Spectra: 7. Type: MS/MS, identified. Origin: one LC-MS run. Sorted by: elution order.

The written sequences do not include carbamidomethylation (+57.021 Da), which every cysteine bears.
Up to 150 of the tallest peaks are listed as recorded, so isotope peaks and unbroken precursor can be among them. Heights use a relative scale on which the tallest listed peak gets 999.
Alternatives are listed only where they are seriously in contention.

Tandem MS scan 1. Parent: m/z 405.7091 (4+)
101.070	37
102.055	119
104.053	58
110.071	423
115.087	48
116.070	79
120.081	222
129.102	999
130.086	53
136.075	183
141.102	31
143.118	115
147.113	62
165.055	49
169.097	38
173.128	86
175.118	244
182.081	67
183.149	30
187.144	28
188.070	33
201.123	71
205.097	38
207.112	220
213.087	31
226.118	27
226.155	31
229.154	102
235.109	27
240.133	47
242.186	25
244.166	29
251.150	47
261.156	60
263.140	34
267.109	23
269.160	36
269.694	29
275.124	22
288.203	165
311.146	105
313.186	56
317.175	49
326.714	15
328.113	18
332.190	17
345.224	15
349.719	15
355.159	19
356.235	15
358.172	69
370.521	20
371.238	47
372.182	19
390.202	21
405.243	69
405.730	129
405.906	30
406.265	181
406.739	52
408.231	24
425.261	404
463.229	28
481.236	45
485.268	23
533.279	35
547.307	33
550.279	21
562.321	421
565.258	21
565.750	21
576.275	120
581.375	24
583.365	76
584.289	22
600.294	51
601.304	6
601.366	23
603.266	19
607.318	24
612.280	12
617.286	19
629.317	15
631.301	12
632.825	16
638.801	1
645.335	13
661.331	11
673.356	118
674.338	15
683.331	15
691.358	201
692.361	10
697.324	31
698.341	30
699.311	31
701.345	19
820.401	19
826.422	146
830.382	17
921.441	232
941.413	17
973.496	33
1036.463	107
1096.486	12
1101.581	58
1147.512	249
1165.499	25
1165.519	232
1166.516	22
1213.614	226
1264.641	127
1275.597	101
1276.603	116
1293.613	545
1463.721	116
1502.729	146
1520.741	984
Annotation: y1 +R (175.12) | y2 +L (288.20) | y3 +H (425.26) | y4 +H (562.32) | y5 +E (691.36) | y6 +E (820.40) | y7 +T (921.44) | y9 +ED (1165.52) | y10 +K (1293.61) | y12 +GI (1463.72) | y13 +G (1520.74) | y3-NH3 (408.23) | y5-H2O (673.36) | y5-NH3 (674.34) | y9-H2O (1147.51) | y10-H2O (1275.60) | y10-NH3^2+ (638.80) | y13-H2O (1502.73) | a2 (129.10) | IK internal (242.19) | HL internal (251.15) | EH internal (267.11) | HH internal (275.12) | Imm-E (102.06) | Imm-H (110.07) | y5 isotope (692.36) | y9 isotope (1166.52) | y10-H2O isotope (1276.60)
Leading candidate: VGGIKEDTEEHHLR (99%)

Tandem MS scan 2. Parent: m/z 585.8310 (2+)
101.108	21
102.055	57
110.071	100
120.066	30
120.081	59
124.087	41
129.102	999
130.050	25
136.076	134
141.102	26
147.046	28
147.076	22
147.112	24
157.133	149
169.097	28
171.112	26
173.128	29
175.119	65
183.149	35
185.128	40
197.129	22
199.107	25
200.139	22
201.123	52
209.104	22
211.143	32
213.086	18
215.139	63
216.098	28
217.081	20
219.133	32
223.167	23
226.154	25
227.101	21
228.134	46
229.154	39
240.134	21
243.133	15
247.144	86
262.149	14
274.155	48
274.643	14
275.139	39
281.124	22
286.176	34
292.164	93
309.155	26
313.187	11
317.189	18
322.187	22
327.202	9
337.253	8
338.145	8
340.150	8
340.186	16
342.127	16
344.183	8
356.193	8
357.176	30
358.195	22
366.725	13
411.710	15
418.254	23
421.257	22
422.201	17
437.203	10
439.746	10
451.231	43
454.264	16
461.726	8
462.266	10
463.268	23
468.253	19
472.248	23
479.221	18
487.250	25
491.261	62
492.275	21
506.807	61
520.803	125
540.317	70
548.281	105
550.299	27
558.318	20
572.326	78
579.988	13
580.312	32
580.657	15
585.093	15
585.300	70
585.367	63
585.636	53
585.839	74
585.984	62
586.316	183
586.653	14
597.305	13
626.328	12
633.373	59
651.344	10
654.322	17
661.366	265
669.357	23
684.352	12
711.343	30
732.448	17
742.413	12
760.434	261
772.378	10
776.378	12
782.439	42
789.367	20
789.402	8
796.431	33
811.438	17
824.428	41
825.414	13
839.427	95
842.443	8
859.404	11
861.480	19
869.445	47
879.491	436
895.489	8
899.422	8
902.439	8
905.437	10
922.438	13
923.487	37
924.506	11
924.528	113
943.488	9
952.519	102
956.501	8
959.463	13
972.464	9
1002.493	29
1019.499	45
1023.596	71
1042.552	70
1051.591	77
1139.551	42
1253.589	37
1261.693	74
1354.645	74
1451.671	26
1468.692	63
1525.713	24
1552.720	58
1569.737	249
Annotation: y1 +T (120.07) | y5 (540.32) | y6 +E (669.36) | y7 +I (782.44) | y8 +P (879.49) | y9 +Y (1042.55) | b2 +KY (292.16) | b7 (825.41) | b9 +II (1051.59) | y1-H2O (102.06) | y2-H2O (215.14) | y6-H2O (651.34) | y8-H2O (861.48) | b2-H2O (274.16) | b2-NH3 (275.14) | a1 (101.11) | a9 (1023.60) | PIE internal (340.19) | HGII internal (421.26) | Imm-H (110.07) | Imm-Y (136.08)
Leading candidate: KYPIEHGIIT (98%)

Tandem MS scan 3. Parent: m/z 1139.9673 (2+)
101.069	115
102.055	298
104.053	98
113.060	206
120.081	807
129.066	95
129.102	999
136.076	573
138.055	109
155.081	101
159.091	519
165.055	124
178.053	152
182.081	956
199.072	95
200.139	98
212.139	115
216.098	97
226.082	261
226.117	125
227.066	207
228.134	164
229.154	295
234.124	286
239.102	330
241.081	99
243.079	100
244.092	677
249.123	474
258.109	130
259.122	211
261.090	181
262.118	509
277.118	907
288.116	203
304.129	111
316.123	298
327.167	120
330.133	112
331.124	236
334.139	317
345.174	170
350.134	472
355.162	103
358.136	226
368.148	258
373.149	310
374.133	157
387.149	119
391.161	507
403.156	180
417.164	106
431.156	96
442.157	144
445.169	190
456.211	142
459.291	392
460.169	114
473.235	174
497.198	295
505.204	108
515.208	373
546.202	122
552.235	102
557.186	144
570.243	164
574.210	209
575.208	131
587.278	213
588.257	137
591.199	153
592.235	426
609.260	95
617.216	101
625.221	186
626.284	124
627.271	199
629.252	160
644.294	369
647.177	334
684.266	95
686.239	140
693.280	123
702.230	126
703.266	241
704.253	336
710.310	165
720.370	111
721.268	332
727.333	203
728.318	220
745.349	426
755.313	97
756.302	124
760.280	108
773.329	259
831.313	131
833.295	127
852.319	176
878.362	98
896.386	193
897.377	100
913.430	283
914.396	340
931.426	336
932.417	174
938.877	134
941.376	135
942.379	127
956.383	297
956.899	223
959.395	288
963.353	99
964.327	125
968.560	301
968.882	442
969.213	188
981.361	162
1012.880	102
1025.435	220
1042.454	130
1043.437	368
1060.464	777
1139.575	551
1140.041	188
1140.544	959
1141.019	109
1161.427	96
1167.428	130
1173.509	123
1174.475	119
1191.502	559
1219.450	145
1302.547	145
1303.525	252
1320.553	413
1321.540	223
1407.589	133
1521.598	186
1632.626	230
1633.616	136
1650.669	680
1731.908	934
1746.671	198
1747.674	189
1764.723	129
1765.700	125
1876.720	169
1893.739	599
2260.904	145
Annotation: y1 +Y (182.08) | y2 +G (239.10) | y3 +E (368.15) | y4 +F (515.21) | y5 +N (629.25) | y10 (1219.45) | b3 +TKD (345.17) | b4 +Q (473.24) | b5 +N (587.28) | b6 +G (644.29) | b7 +T (745.35) | b8 +W (931.43) | b9 +E (1060.46) | b10 +M (1191.50) | b11 +E (1320.55) | b12 +S (1407.59) | b13 +N (1521.60) | b14 +E (1650.67) | b15 +N (1764.72) | b16^2+ +F (956.38) | y3-H2O (350.13) | y4-H2O (497.20) | y8-H2O (941.38) | b2-H2O (212.14) | b3-H2O (327.17) | b4-NH3 (456.21) | b5-NH3 (570.24) | b6-H2O (626.28) | b6-NH3 (627.27) | b7-H2O (727.33) | b7-NH3 (728.32) | b8-H2O (913.43) | b8-NH3 (914.40) | b9-H2O (1042.45) | b9-NH3 (1043.44) | b10-H2O (1173.51) | b10-NH3 (1174.48) | b11-H2O (1302.55) | b11-NH3 (1303.53) | b14-H2O (1632.63) | b15-H2O (1746.67) | b16-H2O (1893.74) | DQ-CO internal (216.10) | NF-CO internal (234.12) | EM-H2O internal (243.08) | DQ internal (244.09) | FE-CO internal (249.12) | EM internal (261.09) | NF internal (262.12) | FE internal (277.12) | ESN internal (331.12) | FEG internal (334.14) | DQN internal (358.14) | ENF-H2O internal (373.15) | ENF internal (391.16) | SNEN internal (445.17) | ESNE internal (460.17) | NENF internal (505.20) | Imm-Q (101.07) | Imm-E (102.06) | Imm-M (104.05) | Imm-F (120.08) | Imm-Y (136.08) | Imm-W (159.09) | y8-H2O isotope (942.38) | b14-H2O isotope (1633.62) | b15-H2O isotope (1747.67)
Leading candidate: TKDQNGTWEMESNENFEGY (98%)

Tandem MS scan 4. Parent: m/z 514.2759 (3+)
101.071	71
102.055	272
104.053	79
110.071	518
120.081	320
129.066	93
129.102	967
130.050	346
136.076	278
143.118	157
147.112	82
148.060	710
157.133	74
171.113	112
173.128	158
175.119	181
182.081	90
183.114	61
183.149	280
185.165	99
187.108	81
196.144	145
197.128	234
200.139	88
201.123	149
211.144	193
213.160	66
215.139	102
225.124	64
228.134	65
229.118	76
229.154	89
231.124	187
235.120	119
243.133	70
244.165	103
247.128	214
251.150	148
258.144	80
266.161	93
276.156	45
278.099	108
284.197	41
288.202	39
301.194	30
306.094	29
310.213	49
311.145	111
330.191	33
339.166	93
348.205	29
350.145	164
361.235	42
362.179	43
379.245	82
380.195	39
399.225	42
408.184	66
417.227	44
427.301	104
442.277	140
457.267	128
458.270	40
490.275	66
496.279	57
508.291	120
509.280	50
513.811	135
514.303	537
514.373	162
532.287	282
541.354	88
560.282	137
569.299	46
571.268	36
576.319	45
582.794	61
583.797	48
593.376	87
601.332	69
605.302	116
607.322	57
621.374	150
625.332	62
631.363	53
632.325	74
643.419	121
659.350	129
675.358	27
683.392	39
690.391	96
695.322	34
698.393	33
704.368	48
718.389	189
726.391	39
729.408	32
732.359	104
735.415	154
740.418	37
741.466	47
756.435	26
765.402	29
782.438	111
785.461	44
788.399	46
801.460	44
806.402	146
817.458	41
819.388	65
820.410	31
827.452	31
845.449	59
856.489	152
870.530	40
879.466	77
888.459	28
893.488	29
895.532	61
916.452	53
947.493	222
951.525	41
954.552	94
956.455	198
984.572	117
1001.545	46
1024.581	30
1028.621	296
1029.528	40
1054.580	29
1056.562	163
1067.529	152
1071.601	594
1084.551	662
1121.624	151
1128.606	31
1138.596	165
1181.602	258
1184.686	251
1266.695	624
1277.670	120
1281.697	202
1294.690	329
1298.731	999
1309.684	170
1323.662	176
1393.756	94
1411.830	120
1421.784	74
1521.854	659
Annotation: y1 +E (148.06) | y2 +V (247.13) | y4 +PI (457.27) | y7 +PDH (806.40) | b2 +KH (266.16) | b3 +L (379.25) | b4 +E (508.29) | b5 +I (621.37) | b6 +N (735.42) | b8 +PD (947.49) | b9 +H (1084.55) | b10 +P (1181.60) | b11 +I (1294.69) | b12 +V (1393.76) | y1-H2O (130.05) | y2-H2O (229.12) | y5-H2O (576.32) | y7-H2O (788.40) | b3-H2O (361.24) | b4-H2O (490.28) | b6-NH3 (718.39) | b9-NH3 (1067.53) | b10-NH3^2+ (582.79) | b11-NH3 (1277.67) | a5 (593.38) | a9 (1056.56) | a11 (1266.70) | PIV internal (310.21) | HPI internal (348.21) | PDH internal (350.15) | HLE-H2O internal (362.18) | HLE internal (380.20) | PDHPI internal (560.28) | PDHPIV internal (659.35) | Imm-E (102.06) | Imm-H (110.07) | y4 isotope (458.27)
Leading candidate: KHLEINPDHPIVE (99%)

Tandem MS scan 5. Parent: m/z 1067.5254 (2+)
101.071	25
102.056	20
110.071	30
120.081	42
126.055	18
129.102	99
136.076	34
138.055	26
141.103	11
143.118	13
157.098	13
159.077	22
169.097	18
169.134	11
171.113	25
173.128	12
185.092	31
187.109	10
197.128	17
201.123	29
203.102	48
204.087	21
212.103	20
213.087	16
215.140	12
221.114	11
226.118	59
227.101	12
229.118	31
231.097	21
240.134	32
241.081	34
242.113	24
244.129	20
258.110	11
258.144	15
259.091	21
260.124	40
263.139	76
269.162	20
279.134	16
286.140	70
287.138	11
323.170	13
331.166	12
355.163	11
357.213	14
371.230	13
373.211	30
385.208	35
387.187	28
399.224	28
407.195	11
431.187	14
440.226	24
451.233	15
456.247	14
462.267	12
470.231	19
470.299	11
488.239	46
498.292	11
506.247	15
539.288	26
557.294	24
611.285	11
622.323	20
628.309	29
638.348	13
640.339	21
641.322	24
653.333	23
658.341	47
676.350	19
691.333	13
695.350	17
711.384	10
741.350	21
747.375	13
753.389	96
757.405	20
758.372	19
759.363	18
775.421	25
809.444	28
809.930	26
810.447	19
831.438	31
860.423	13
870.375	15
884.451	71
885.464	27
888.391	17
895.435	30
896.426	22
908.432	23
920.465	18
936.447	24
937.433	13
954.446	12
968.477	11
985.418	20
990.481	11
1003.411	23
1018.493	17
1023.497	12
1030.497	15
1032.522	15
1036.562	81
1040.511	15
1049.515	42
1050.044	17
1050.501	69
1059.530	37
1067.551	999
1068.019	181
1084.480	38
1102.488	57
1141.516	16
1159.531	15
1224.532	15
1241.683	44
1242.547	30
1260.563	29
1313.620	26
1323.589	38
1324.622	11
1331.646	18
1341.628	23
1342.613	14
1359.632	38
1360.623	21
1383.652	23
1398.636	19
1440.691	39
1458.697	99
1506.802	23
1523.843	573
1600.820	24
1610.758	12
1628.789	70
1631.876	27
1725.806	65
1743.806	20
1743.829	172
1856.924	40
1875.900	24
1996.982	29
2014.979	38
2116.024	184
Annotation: y2 +TT (221.11) | y5 +DLG (506.25) | y7 +GI (676.35) | y8 +V (775.42) | y16 (1631.88) | b2 +EE (259.09) | b6 (759.36) | b7 +E (888.39) | b8 +D (1003.41) | b9 +V (1102.49) | b10 +G (1159.53) | b11 +T (1260.56) | b12 +V (1359.63) | b13 +V (1458.70) | b14^2+ +G (758.37) | b15 +I (1628.79) | b16 +D (1743.83) | b17 +L (1856.92) | b19 +GT (2014.98) | y2-H2O (203.10) | y3-H2O (260.12) | y4-H2O (373.21) | y5-H2O (488.24) | y7-H2O (658.34) | y8-H2O (757.41) | b2-H2O (241.08) | b6-H2O (741.35) | b7-H2O (870.38) | b8-H2O (985.42) | b9-H2O (1084.48) | b10-H2O (1141.52) | b11-H2O (1242.55) | b12-H2O (1341.63) | b12-NH3 (1342.61) | b13-H2O (1440.69) | b15-H2O (1610.76) | b16-H2O (1725.81) | b19-H2O (1996.98) | a1 (102.06) | a2 (231.10) | VGT-H2O internal (240.13) | VGT internal (258.14) | GID internal (286.14) | VGTV internal (357.21) | VGID internal (385.21) | DLGT internal (387.19) | GIDL internal (399.22)
Leading candidate: EEEDKKEDVGTVVGIDLGTT (99%)

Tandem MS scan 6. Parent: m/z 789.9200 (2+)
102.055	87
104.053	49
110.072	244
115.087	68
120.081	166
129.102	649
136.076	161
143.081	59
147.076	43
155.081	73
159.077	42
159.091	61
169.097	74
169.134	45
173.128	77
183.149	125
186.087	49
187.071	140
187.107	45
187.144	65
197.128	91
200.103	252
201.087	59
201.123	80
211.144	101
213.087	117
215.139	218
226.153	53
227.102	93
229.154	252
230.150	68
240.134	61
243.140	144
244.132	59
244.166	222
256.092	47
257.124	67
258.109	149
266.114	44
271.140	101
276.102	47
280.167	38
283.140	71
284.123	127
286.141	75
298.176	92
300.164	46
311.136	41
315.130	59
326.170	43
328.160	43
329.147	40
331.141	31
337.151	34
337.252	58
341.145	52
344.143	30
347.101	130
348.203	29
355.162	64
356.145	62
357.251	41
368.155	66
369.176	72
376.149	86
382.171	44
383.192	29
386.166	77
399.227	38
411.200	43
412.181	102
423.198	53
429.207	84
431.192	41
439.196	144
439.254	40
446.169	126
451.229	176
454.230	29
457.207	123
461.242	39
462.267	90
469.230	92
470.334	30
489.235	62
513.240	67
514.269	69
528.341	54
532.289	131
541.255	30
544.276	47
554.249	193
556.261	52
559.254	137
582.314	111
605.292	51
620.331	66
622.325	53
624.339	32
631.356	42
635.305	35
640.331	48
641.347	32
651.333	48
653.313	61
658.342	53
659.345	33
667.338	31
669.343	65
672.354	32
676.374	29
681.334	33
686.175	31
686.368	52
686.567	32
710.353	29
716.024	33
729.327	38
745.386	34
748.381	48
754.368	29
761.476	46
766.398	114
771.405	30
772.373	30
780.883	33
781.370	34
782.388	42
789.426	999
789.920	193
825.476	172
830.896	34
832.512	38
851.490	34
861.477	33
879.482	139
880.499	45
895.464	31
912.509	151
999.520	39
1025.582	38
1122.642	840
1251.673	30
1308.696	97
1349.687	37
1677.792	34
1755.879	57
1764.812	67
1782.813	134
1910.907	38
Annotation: y2 +PK (244.17) | y3 +L (357.25) | y4 +L (470.33) | y7 +PEE (825.48) | y8 +S (912.51) | y9 +L (1025.58) | y10 +P (1122.64) | y11 +E (1251.67) | y12 +G (1308.70) | b2 +AA (143.08) | b3 +G (200.10) | b4 +A (271.14) | b5 +G (328.16) | b6 +E (457.21) | b7 +P (554.25) | b8 +L (667.34) | b9 +S (754.37) | y1-H2O (129.10) | y2-H2O (226.15) | y8-NH3 (895.46) | y15-H2O^2+ (745.39) | b6-H2O (439.20) | a2 (115.09) | a5 (300.16) | a6 (429.21) | p^2+ (789.92) | GAG internal (186.09) | AGAG internal (257.12) | AGE internal (258.11) | GEP-H2O internal (266.11) | PLS-H2O internal (280.17) | GEP internal (284.12) | PLS internal (298.18) | GAGE internal (315.13) | AGEP internal (355.16) | PEE internal (356.15) | PEEL internal (469.23) | PEELL internal (582.31) | PLSPEE internal (653.31) | Imm-E (102.06)
Leading candidate: AAGAGEPLSPEELLPK (99%)

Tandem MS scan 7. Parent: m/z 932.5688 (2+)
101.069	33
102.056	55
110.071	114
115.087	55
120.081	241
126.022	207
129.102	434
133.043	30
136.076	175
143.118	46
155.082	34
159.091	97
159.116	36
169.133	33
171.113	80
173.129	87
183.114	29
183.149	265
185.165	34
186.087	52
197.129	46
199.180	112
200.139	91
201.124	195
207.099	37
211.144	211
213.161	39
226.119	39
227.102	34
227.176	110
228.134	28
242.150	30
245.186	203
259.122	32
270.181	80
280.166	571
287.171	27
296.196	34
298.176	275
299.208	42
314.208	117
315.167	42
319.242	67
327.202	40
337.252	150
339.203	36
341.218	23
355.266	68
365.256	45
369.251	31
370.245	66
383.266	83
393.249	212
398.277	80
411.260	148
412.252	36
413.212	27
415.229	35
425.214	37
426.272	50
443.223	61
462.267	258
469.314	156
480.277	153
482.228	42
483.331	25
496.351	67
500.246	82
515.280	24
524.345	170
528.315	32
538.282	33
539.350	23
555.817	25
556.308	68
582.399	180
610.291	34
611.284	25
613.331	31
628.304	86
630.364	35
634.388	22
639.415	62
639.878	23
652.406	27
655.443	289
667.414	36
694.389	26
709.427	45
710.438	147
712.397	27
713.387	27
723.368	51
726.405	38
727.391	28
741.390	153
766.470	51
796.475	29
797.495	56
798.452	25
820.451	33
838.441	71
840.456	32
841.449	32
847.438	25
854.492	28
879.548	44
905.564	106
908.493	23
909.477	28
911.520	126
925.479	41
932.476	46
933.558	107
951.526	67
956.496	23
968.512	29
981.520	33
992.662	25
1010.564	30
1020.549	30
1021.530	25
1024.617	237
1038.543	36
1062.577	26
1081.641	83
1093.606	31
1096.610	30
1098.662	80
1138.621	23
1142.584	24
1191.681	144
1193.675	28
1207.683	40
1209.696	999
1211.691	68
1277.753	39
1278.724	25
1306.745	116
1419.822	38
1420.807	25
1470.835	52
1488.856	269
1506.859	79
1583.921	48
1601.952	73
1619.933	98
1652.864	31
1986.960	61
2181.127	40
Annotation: y2 +LL (245.19) | y6 (655.44) | b2 +AK (200.14) | b3 +V (299.21) | b4 +A (370.25) | b5 +V (469.31) | b6 +L (582.40) | b7 +G (639.42) | b9 +AS (797.50) | b11 +GG (911.52) | b12 +I (1024.62) | b13 +G (1081.64) | b14 +Q (1209.70) | b15 +P (1306.75) | b16 +L (1419.82) | b17 +S (1506.86) | b18 +L (1619.93) | y2-H2O (227.18) | y7-NH3 (766.47) | b2-NH3 (183.11) | b14-H2O (1191.68) | b17-H2O (1488.86) | b18-H2O (1601.95) | GGI internal (228.13) | LGA internal (242.15) | VAV internal (270.18) | PLS-H2O internal (280.17) | LSL-H2O internal (296.20) | PLS internal (298.18) | LSL internal (314.21) | SGGI internal (315.17) | QPL internal (339.20) | AVLG internal (341.22) | VAVL internal (383.27) | KVAV internal (398.28) | PLSL internal (411.26) | PLSLL internal (524.35)
Leading candidate: AKVAVLGASGGIGQPLSLLL (99%)

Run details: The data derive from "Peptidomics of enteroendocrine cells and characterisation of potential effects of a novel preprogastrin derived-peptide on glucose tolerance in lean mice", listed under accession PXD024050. The sample originates from Mus musculus. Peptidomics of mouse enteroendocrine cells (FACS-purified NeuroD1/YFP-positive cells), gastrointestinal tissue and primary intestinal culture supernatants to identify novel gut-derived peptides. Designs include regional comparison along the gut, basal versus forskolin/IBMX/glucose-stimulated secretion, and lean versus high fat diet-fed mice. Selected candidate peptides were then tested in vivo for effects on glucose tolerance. These are peptides measured without any protease digest. Acquired on Q Exactive.